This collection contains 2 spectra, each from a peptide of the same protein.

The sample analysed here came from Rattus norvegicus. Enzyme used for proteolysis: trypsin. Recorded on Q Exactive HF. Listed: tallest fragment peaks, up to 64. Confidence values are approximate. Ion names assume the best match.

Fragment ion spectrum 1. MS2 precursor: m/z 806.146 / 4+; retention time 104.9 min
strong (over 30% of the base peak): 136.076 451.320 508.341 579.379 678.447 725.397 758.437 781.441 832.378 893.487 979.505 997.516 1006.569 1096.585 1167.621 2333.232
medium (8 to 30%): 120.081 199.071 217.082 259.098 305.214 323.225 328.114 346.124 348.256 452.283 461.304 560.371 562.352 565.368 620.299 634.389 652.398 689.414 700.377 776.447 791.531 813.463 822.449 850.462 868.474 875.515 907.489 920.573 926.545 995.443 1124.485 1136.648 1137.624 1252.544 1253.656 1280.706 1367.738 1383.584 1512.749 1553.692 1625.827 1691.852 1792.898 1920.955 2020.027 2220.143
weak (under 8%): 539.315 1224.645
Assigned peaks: 620.299 -> y5; 832.378 -> y7 +PD; 995.443 -> y8 +Y; 1124.485 -> y9 +E; 1252.544 -> y10 +Q; 1383.584 -> y11 +M; 1553.692 -> y13 +GL; 452.283 -> b1 +(tmtpro)-F; 565.368 -> b2 +L; 725.397 -> b3 +C(cam); 822.449 -> b4 +P; 893.487 -> b5 +A; 1006.569 -> b6 +I; 1224.645 -> b8 +MS; 120.081 -> imm(F); 136.076 -> imm(Y); 305.214 -> whole tag
ID: (tmtpro)-FLC(cam)PAIMSPSLFGLMQEYPDEQTSR, probability 99%
Probably co-isolated: (tmtpro)-AYLESEVAISEELVQK(tmtpro)/3 at m/z 806.12, with 451.320 -> y1; 539.315 -> b2; 579.379 -> y2; 652.398 -> b3; 678.447 -> y3; 781.441 -> b4; 791.531 -> y4; 868.474 -> b5; 920.573 -> y5; 997.516 -> b6; 1096.585 -> b7; 1136.648 -> y7; 1167.621 -> b8; 1280.706 -> b9; 1367.738 -> b10; 1625.827 -> b12

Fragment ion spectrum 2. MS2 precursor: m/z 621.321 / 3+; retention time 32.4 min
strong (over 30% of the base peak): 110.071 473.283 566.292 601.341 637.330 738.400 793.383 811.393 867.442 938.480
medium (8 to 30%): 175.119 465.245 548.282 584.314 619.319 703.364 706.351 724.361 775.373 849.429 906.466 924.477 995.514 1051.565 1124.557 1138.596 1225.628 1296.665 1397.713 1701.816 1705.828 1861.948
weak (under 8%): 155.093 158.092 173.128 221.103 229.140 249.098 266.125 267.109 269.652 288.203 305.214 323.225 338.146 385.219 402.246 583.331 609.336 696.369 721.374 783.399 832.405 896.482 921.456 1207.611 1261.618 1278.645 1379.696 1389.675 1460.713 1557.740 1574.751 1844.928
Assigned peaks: 175.119 -> y1 +R; 288.203 -> y2 +L; 402.246 -> y3 +N; 473.283 -> y4 +A; 601.341 -> y5 +Q; 738.400 -> y6 +H; 867.442 -> y7 +E; 938.480 -> y8 +A; 1051.565 -> y9 +L; 1138.596 -> y10 +S; 1225.628 -> y11 +S; 1296.665 -> y12 +A; 1397.713 -> y13 +T; 465.245 -> b1 +(tmtpro)-C(cam); 566.292 -> b2 +T; 637.330 -> b3 +A; 724.361 -> b4 +S; 811.393 -> b5 +S; 924.477 -> b6 +L; 995.514 -> b7 +A; 1124.557 -> b8 +E; 1261.618 -> b9 +H; 1389.675 -> b10 +Q; 1460.713 -> b11 +A; 1574.751 -> b12 +N; 158.092 -> y1-NH3; 385.219 -> y3-NH3; 584.314 -> y5-NH3; 721.374 -> y6-NH3; 849.429 -> y7-H2O; 921.456 -> y8-NH3; 1207.611 -> y11-H2O; 1278.645 -> y12-H2O; 1379.696 -> y13-H2O; 548.282 -> b2-H2O; 619.319 -> b3-H2O; 706.351 -> b4-H2O; 793.383 -> b5-H2O; 906.466 -> b6-H2O; 1557.740 -> b12-NH3; 609.336 -> a3; 696.369 -> a4; 783.399 -> a5; 896.482 -> a6; 1861.948 -> precursor; 249.098 -> int. EH-H2O; 266.125 -> int. HQ; 267.109 -> int. EH; 338.146 -> int. AEH; 110.071 -> imm(H); 305.214 -> whole tag
ID: (tmtpro)-C(cam)TASSLAEHQANLR, probability 99%

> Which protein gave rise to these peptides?
Ras/Rap GTPase-activating protein SynGAP (Syngap1, Q9QUH6).

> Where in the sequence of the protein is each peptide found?
CTASSLAEHQANLR (531-544), FLCPAIMSPSLFGLMQEYPDEQTSR (597-621).

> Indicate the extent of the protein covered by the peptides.
Together they cover 39 out of 1308 residues (3%).